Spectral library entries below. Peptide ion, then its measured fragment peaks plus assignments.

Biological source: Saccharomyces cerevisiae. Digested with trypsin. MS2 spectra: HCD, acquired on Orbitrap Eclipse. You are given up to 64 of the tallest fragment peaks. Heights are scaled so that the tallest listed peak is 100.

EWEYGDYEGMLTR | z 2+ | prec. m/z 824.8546
136.076 18 Y immonium
157.061 20
159.092 6 W immonium
174.161 5
175.120 25 y1
181.565 48
184.072 5
187.087 8
247.108 5
265.118 5 int(EY-CO)
268.167 4
270.125 23
272.174 6
276.168 7 y2
280.109 12
288.136 35 a2
293.115 5 int(EY)
294.953 6
298.120 56 b2-H2O
316.130 21 b2
328.115 4
336.121 5 int(YGD)
389.252 10 y3
399.166 5
427.163 21 b3-H2O
430.243 7
445.174 10 b3
520.292 5 y4
559.284 5
577.315 40 y5
618.340 5
651.318 11
668.316 6
669.327 13
679.309 8
686.324 6
696.307 5
697.322 14
706.356 24 y6
714.319 5
715.333 12
725.319 7
731.424 7
742.317 4
743.329 10
780.398 5
790.387 4
792.851 4
844.508 8
869.420 53 y7
946.515 4
984.448 22 y8
989.543 14
1005.552 5
1023.458 6 y9-H2O
1041.468 100 y9
1102.634 6
1103.622 5
1107.540 10
1133.571 11
1204.533 86 y10
1275.642 8
1315.564 10 y11-H2O
1333.575 54 y11
Posterior probability: 99%

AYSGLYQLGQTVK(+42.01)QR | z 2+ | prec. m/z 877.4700
174.161 12
175.120 14 y1
181.098 6
181.562 37
181.572 16
207.113 10 a2
235.109 8 b2
258.146 12 int(SGL)
263.139 8
275.177 4
284.011 7
292.130 10 int(YQ)
294.953 6
303.176 9 y2
318.109 5
329.183 7 int(QTV)
360.192 5
361.151 10 b4-H2O
376.188 7
379.162 7 b4
405.216 5 int(LYQ)
421.211 7 int(YSGL)
447.226 6
454.230 5
454.974 9
464.252 15 a5
473.284 16 y3
474.238 7 b5-H2O
492.247 14 b5
553.161 13
572.353 8 y4
627.315 5 a6
637.300 5 b6-H2O
655.314 8 b6
667.315 5
673.400 17 y5
678.931 5
685.326 8
687.936 7
688.927 5
695.305 5
713.319 13
731.330 8
738.353 5
741.314 6
759.323 11
767.361 4
783.368 5 b7
787.320 7
801.458 13 y6
805.330 6
811.419 5
841.457 5 y7-NH3
858.481 100 y7
954.533 5 y8-NH3
971.566 56 y8
1082.599 17 y9-NH3
1099.623 52 y9
1227.661 6
1245.664 6 y10-NH3
1262.689 54 y10
1375.771 5 y11
1432.802 9 y12
1519.831 12 y13
Posterior probability: 99%

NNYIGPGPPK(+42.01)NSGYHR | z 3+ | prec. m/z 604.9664
159.077 2
166.054 1
174.161 2
175.119 4 y1
177.103 1
181.061 1
181.561 2
181.571 2
187.072 2
205.098 8
212.067 1 b2-NH3
216.099 3
229.094 4 b2
259.144 2
268.130 5
270.182 6
273.120 2
301.152 100
304.166 6
305.170 7
321.193 7
322.195 10
325.089 2
327.204 6
328.207 6
331.127 1
356.201 1
383.684 2
392.157 3 b3
400.220 19
401.223 29
426.747 2
447.280 4
457.241 5
458.244 12
462.750 1
474.272 6
475.275 32
492.295 1
549.279 7 y9^2
561.301 2
577.791 2 y10^2
587.303 6
593.341 8
626.316 3 y11^2
637.307 1
654.827 4 y12^2
692.410 5
697.353 3
733.337 2 y6
819.397 2
821.452 3
867.456 1
935.491 1
938.491 1
947.567 1
993.500 4
995.515 8
1000.495 3 y8
1022.525 2
1097.550 1 y9
1154.571 2 y10
Posterior probability: 99%

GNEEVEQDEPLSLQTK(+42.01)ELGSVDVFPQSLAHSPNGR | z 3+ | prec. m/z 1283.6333
161.692 5
172.072 14 b2
177.431 5
181.564 100
181.574 11
226.120 5 int(PQ)
229.120 6 int(EV)
241.083 9 int(EE-H2O)
259.094 13 int(EE)
284.088 9 b3-NH3
294.953 43
298.177 8 int(PLS)
301.115 20 b3
310.927 6
312.157 7
340.152 6
355.126 8
395.123 7
401.204 8 int(TK(+42.01)E)
413.131 8 b4-NH3
430.158 23 b4
443.237 33 y4
517.922 12
529.225 9 b5
530.269 30 y5
539.320 7 int(PLSLQ)
582.302 13 y11^2
646.833 6 y12-H2O^2
655.834 9 y12^2
657.337 7
658.271 10 b6
667.328 25 y6
738.363 20 y7
938.477 11 y9
939.496 11
941.499 9
1032.878 8
1146.577 11 y11-NH3
1163.592 82 y11
1310.663 37 y12
1409.733 14 y13
1410.738 34
1475.780 7
1524.757 30 y14
1533.260 9
1587.820 7
1623.830 9 y15
1624.812 8
1710.858 12 y16
1767.887 16 y17
1768.883 24 y17+i
1817.836 7
1881.964 16
Posterior probability: 99%

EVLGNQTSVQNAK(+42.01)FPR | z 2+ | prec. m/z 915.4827
174.161 4
175.119 9 y1
181.565 6
183.113 5
201.124 29 a2
211.109 6 b2-H2O
229.119 25 b2
243.109 6 int(NQ)
255.146 4 y2-NH3
272.173 50 y2
281.114 4
283.105 3
285.157 13 int(LGN)
300.132 4 int(GNQ)
302.183 5
324.193 9 b3-H2O
342.203 4 b3
381.214 3 b4-H2O
384.153 3
396.189 4
413.215 9 int(LGNQ)
419.241 40 y3
468.247 4
495.257 4 b5-H2O
496.246 6 b5-NH3
513.268 6 b5
514.264 4
589.347 22 y4
623.317 11 b6-H2O
624.303 7 b6-NH3
640.295 5
641.328 6 b6
650.345 4 y11-H2O^2
660.385 24 y5
707.341 4
724.364 6 b7-H2O
725.353 5 b7-NH3
748.822 3
774.427 42 y6
792.916 3 y14-NH3^2
835.299 8
884.474 4
885.459 10 y7-NH3
902.486 78 y7
1001.555 38 y8
1003.501 4
1067.498 4
1071.561 6 y9-NH3
1088.586 91 y9
1171.618 4 y10-H2O
1172.614 5 y10-NH3
1189.635 100 y10
1215.583 3
1272.606 5
1279.587 5
1299.680 4 y11-H2O
1300.671 13 y11-NH3
1317.695 33 y11
1336.608 5
1414.711 3 y12-NH3
1431.739 16 y12
1471.735 9 y13-NH3
1488.761 40 y13
1601.845 9 y14
Posterior probability: 99%

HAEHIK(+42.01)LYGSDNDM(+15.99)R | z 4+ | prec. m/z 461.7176
158.093 2 y1-NH3
169.577 2 b3^2
175.120 8 y1
181.568 3
185.056 2
209.104 4 b2
218.086 3
224.110 2
227.091 2
238.107 3 b4^2
249.160 3
256.203 4 int(IK(+42.01)-CO)
258.157 22 y2-CH4SO
284.198 4 int(IK(+42.01))
290.115 2
303.162 2
320.137 2 b3-H2O
322.155 15 y2
338.147 6 b3
341.019 3
359.030 9
365.704 14
366.142 3
373.184 10 y3-CH4SO
379.702 100 b6^2
383.169 2
402.145 1
422.247 10
429.090 7
436.244 37 b7^2
437.182 9 y3
447.167 3
447.211 4 a4
470.201 6
475.206 19 b4
479.226 2
487.227 9 y4-CH4SO
503.779 4
517.776 4 b8^2
534.200 4 y4-NH3
546.287 3 b9^2
551.226 9 y4
558.228 2
560.295 7 a5
562.195 2
567.217 3
585.228 8
588.291 18 b5
602.254 5 y5-CH4SO
605.317 22
621.338 2
649.226 5 y5-NH3
654.250 3
666.252 4 y5
672.261 3
693.259 2
711.271 4
729.283 2
734.422 2
736.260 1 y6-NH3
758.396 18 b6
775.269 2
843.484 2 a7
871.480 10 b7
Posterior probability: 99%